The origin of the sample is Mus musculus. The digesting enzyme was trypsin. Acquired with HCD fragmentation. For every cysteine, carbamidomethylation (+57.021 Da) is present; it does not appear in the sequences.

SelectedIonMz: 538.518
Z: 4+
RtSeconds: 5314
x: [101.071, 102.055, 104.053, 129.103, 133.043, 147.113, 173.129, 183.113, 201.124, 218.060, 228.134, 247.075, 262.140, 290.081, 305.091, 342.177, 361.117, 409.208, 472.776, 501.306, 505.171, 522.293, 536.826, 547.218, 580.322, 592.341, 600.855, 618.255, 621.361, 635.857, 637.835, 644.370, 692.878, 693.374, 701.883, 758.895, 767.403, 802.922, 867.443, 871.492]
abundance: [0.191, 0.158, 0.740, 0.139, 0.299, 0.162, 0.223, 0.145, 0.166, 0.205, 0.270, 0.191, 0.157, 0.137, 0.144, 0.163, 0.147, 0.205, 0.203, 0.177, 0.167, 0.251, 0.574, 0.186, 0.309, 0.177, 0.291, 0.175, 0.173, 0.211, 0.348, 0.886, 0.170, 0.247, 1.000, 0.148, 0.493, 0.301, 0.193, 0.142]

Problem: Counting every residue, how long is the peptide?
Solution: Residues: 19.

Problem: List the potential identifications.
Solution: LSGCEAMDSQALVRCLRGK, probability 99%

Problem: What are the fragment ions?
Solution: [(701.883, "y12++"), (644.370, "y11++"), (104.053, "imm M"), (536.826, "y9++"), (767.403, "y13++"), (802.922, "y14++"), (133.043, "imm C(cam)"), (600.855, "y10++"), (693.374, "y12-NH3++"), (173.129, "a2"), (635.857, "y11-NH3++"), (218.060, "internal GC"), (867.443, "y15++"), (247.075, "internal MD"), (101.071, "imm Q"), (547.218, "b5"), (592.341, "y10-NH3++"), (501.306, "y8++"), (618.255, "b6"), (692.878, "y12-H2O++"), (201.124, "b2"), (147.113, "y1"), (102.055, "imm E"), (758.895, "y13-NH3++"), (361.117, "internal CEA"), (183.113, "b2-H2O"), (305.091, "internal SGC"), (871.492, "y7-NH3"), (129.103, "y1-H2O"), (290.081, "internal CE")]

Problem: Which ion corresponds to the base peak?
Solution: The signal at m/z 701.883 corresponds to y12++, namely the last 12 residues (DSQALVRCLRGK), charge 2+.

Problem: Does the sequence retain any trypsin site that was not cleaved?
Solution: 2, after R14 and R17.

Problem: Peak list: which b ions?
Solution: b2, b5 and b6.

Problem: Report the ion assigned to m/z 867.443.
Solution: The signal at m/z 867.443 is annotated y15++: the last 15 residues (EAMDSQALVRCLRGK), charge 2+.